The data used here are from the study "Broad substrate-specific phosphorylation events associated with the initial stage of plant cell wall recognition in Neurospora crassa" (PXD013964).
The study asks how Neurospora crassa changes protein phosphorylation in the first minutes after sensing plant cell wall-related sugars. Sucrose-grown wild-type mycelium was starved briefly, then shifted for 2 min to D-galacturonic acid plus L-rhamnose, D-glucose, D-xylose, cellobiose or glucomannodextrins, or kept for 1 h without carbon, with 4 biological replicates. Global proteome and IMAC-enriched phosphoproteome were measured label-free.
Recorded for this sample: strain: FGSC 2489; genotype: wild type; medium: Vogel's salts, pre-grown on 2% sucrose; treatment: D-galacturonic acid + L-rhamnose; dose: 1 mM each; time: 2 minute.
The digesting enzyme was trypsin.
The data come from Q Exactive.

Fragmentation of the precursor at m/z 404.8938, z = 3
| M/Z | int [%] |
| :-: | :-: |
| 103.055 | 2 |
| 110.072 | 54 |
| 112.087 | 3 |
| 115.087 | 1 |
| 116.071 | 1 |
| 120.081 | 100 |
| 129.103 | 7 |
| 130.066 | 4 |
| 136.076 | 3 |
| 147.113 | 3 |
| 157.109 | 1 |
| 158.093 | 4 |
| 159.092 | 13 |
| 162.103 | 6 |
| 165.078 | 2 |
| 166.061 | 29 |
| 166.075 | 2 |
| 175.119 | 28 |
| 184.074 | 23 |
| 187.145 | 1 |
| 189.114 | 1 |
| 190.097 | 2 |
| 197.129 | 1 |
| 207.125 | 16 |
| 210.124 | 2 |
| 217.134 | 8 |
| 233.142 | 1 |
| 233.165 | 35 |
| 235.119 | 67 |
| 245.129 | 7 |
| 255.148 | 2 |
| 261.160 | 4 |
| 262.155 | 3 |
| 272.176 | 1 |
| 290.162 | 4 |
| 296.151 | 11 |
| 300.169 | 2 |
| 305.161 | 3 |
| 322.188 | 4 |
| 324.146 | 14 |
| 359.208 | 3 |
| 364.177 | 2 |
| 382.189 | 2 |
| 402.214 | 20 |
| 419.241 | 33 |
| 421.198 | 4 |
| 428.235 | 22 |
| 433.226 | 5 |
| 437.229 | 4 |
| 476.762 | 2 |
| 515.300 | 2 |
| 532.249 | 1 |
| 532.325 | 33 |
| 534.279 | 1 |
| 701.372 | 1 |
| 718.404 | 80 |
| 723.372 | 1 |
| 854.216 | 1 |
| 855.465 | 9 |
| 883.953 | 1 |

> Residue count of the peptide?
9 residues in total.

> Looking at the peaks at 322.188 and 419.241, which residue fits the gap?
The gap is 97.053, which matches proline (P), residue mass 97.053.

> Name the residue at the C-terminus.
Residue: arginine (R).

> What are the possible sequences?
LFPHWLPFR (confidence 0.99)

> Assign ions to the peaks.
y1	175.119
y2	322.188
y3	419.241
y3^2	210.124
y4	532.325
y5	718.404
y6	855.465
y6^2	428.235
y7^2	476.762
b2	261.160
y1-H2O	157.109
y1-NH3	158.093
y2-NH3	305.161
y3-NH3	402.214
y4-NH3	515.300
y5-NH3	701.372
a2	233.165
int(PH-CO)	207.125
int(FP-CO)	217.134
int(PH)	235.119
int(FP)	245.129
int(WL-CO)	272.176
int(HW-CO)	296.151
int(WL)	300.169
int(HW)	324.146
int(FPH)	382.189
int(PHW)	421.198
int(HWL)	437.229
int(PHWL)	534.279
H immonium	110.072
R-NH3 immonium	112.087
F immonium	120.081
W immonium	159.092

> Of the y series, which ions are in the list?
y1, y2, y3, y4, y5, y6 and y7.

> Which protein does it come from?
Enoyl reductase (ER) domain-containing protein (NCU08768, Q1K4V0), residues 105 to 113.

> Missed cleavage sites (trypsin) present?
None were missed.